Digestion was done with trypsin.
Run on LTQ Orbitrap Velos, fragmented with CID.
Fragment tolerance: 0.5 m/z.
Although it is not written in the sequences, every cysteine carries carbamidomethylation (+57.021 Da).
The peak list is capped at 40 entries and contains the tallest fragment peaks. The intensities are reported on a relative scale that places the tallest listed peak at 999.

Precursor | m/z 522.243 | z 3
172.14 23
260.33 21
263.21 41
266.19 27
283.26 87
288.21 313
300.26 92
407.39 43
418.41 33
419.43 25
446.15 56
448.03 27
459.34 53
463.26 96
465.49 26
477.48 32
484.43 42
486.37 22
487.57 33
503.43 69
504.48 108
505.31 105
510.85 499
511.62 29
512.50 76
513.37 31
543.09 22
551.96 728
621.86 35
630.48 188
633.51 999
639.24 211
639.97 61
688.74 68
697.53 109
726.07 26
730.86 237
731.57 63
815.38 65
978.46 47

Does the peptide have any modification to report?
Modifications to report: none.

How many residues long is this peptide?
It has 13 residues.

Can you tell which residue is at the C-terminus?
Residue: arginine (R).

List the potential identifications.
NGQYPQYHSSDIR
Chance of being right: 0.99

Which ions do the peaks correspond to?
172.14 b2+
283.26 b3-NH3+
288.21 y2+
300.26 b3+
446.15 b4-NH3+
463.26 b4+
503.43 y8++
551.96 y9++
630.48 b11-H2O++
633.51 y10++
639.24 b11++
697.53 y11++
726.07 y12++